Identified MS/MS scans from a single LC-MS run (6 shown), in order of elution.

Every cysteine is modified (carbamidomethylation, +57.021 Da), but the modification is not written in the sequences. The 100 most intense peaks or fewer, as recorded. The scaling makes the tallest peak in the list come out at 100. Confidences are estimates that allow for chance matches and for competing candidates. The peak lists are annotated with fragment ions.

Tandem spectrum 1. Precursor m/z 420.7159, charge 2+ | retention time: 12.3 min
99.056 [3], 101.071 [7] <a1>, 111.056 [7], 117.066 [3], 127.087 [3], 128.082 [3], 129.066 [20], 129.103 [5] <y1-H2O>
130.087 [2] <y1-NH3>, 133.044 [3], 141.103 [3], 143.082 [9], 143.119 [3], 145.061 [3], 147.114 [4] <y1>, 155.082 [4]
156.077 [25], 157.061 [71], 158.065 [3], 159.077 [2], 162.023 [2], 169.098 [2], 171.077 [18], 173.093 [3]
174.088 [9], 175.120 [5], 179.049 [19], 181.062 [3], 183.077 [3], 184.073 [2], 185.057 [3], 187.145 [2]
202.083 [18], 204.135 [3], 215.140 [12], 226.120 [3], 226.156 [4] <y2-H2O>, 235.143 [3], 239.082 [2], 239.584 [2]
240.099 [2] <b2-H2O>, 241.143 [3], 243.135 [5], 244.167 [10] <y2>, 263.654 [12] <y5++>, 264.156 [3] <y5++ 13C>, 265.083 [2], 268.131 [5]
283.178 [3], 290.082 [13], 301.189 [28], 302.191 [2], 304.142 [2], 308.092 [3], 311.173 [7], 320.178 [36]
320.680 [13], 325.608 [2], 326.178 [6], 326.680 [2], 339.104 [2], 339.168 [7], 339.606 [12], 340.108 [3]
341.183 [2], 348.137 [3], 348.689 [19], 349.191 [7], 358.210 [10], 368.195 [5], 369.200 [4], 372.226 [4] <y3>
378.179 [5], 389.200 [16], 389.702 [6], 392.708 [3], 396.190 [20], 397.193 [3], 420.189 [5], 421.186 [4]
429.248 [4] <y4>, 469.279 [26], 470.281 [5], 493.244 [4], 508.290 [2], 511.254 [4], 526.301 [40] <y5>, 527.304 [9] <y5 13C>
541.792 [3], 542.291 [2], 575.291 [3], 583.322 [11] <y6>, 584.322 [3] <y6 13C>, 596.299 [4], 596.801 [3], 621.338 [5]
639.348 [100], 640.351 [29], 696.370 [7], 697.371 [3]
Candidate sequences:
  QEGPGQPK - strong, 90%
Formula: C35H57N11O13 | Error: +4.2 ppm | Cleavages seen: 6 of 7 | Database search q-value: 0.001 | Precursor neutral mass: 839.417 Da

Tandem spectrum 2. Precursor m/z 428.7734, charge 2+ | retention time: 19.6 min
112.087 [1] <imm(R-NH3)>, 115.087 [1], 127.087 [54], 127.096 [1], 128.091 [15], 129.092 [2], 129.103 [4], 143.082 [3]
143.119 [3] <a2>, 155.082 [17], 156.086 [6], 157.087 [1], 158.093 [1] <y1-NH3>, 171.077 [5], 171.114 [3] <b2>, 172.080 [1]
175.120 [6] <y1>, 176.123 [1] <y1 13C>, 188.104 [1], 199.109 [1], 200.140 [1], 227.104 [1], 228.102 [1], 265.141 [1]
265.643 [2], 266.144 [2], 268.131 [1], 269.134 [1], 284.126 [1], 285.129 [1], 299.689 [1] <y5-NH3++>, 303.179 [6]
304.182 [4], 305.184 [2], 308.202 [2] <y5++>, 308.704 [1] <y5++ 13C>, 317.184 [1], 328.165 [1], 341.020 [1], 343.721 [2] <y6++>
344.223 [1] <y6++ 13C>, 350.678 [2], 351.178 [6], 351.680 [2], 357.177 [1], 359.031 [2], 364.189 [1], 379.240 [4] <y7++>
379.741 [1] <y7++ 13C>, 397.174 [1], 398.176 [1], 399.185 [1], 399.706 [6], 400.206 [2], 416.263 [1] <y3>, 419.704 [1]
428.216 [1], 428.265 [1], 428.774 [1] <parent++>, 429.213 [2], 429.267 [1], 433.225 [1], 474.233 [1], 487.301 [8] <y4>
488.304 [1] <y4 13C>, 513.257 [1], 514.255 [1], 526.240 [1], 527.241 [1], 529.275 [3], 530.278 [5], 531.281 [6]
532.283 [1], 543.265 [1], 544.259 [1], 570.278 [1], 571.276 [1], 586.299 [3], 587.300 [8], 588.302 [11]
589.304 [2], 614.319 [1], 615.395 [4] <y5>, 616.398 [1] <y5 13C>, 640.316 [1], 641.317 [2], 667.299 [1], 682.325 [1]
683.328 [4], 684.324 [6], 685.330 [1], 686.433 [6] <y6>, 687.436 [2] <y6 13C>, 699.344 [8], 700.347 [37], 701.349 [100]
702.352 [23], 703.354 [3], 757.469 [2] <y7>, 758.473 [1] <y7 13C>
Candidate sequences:
  VAAKAQLR - strong, 90%
Formula: C37H69N13O10 | Error: +3.7 ppm | Cleavages seen: 6 of 7 | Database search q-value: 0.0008 | Precursor neutral mass: 855.532 Da

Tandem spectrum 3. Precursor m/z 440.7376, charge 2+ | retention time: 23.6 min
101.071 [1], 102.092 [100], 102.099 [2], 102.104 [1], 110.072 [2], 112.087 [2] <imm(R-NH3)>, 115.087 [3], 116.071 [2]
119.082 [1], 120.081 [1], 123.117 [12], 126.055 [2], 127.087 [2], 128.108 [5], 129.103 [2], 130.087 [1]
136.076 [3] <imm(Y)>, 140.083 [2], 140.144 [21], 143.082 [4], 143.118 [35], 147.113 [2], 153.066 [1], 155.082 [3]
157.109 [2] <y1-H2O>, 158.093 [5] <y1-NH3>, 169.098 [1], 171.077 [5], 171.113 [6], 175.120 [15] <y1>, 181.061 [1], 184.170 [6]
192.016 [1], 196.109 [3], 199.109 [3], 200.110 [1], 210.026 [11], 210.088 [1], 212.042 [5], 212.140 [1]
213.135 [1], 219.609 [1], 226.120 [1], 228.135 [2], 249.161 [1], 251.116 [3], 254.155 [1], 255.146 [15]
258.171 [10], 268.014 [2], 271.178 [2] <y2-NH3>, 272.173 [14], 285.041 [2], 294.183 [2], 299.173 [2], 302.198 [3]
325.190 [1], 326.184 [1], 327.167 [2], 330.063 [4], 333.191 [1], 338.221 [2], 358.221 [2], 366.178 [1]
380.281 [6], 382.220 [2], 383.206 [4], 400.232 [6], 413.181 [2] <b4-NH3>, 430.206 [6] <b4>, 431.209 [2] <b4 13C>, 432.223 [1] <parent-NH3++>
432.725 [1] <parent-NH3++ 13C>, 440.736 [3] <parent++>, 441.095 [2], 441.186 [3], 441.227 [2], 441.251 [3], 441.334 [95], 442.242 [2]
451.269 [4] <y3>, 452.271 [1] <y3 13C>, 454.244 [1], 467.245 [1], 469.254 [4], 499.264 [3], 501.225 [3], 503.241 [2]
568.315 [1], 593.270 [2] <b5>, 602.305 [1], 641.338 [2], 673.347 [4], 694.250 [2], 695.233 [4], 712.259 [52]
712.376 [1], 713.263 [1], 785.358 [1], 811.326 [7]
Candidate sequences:
  RTGDYLR - strong, 90%
Formula: C37H61N13O12 | Error: +5.0 ppm | Cleavages seen: 3 of 6 | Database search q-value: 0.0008 | Precursor neutral mass: 879.461 Da

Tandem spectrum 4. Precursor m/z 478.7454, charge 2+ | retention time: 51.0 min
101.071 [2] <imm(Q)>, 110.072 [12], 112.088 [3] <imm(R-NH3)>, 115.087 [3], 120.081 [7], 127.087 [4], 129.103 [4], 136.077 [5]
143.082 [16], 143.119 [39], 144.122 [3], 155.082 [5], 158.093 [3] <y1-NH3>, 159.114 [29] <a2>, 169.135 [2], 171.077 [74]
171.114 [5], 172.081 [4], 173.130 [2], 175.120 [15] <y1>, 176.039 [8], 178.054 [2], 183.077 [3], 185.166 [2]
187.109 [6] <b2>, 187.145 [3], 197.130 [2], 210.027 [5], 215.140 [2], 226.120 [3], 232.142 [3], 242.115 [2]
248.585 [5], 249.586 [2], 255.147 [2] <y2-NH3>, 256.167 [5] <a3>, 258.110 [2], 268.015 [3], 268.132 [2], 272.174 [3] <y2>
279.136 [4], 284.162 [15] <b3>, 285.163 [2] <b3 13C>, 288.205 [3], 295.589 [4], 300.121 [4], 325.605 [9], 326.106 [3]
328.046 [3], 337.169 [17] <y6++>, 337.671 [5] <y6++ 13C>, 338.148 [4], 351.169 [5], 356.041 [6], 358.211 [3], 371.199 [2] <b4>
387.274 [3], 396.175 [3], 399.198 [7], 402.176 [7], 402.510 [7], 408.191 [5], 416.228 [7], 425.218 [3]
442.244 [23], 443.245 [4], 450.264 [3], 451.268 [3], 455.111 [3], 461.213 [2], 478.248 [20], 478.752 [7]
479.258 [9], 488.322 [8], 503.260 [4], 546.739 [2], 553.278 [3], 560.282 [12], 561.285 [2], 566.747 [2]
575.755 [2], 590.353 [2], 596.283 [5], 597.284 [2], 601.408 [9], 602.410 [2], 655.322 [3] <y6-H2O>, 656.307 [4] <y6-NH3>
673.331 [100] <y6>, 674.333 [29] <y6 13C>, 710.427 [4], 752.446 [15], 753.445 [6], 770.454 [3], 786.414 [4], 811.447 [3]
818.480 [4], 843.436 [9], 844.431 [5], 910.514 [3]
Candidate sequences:
  VSPSEQGPR - strong, 95%
Formula: C39H65N13O15 | Error: +4.1 ppm | Cleavages seen: 5 of 8 | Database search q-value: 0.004 | Precursor neutral mass: 955.476 Da

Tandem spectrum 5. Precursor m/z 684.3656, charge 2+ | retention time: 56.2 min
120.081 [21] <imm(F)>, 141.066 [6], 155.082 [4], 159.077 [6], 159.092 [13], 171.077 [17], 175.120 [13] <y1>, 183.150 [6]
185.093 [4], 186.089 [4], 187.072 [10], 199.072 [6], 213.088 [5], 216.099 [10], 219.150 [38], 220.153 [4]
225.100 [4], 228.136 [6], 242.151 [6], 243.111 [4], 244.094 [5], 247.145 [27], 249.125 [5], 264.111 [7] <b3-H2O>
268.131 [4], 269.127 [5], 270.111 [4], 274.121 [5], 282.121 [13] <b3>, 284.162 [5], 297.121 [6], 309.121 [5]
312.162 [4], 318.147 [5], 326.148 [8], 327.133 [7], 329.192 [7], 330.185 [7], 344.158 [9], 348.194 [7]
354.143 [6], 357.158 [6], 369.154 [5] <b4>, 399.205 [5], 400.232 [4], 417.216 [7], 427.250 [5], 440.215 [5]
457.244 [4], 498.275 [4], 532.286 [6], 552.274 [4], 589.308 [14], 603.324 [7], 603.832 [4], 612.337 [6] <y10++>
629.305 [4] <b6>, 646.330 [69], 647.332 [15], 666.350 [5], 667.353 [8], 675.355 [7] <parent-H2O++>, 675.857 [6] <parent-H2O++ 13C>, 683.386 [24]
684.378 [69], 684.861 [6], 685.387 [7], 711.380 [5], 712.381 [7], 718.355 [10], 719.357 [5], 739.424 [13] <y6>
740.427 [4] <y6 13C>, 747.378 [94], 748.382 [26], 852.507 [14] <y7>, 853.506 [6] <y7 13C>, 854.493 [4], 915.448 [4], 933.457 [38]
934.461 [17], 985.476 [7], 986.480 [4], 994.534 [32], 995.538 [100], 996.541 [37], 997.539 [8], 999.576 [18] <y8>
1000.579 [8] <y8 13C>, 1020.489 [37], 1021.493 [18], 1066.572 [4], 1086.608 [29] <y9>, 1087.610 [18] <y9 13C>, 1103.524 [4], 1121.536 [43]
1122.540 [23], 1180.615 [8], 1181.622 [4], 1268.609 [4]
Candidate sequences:
  SGHSFLSNLHLR - very strong, 99%
Formula: C60H94N20O17 | Error: +4.4 ppm | Cleavages seen: 6 of 11 | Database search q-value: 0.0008 | Precursor neutral mass: 1366.717 Da
Likely interfering peptide: VFTSWTGGGAAASR, 2+, precursor 684.34. Ions: 247.15 is b2, 348.19 is b3, 532.29 is y6, 589.31 is y7, 646.33 is y8, 747.38 is y9, 933.46 is y10, 1020.49 is y11, 1121.54 is y12, 1268.61 is y13

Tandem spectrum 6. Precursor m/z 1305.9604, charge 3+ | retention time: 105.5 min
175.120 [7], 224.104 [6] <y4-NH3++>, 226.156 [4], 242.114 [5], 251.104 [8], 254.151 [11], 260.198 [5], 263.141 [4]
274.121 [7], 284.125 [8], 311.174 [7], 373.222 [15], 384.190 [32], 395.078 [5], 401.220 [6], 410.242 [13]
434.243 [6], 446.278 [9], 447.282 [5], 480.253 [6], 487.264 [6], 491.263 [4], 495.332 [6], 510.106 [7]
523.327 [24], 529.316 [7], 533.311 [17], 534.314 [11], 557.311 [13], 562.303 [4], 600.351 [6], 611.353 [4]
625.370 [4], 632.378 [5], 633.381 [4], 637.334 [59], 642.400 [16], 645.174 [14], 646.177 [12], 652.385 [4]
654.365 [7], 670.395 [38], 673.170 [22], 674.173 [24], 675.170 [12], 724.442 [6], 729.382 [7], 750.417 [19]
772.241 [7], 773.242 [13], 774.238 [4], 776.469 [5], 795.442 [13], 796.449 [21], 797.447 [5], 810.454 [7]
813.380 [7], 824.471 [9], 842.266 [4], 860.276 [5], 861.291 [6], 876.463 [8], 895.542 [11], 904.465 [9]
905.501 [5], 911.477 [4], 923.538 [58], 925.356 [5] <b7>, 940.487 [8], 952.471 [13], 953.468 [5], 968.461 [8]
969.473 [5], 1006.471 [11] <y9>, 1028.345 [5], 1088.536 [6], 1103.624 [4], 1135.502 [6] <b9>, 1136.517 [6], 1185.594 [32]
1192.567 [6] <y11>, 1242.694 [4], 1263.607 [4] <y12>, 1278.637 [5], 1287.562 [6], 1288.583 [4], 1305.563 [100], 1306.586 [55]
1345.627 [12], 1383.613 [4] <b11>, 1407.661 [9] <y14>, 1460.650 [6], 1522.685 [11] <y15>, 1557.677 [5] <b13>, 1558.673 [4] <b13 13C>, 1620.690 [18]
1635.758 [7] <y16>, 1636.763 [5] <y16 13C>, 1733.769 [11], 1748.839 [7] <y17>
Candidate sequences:
  KCPDYTCPITFSSPADITILLDGSASVGSHNFDTTK - strong, 90%
Formula: C170H263N43O59S2 | Error: +6.4 ppm | Cleavages seen: 11 of 35 | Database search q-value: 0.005 | Precursor neutral mass: 3914.859 Da

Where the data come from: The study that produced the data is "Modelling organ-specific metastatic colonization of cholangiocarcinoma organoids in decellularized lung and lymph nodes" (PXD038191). Species of origin: Homo sapiens. Sample details: material: decellularized lung tissue. Digestion protease: trypsin. Recorded with HCD fragmentation (instrument: Orbitrap Fusion Lumos).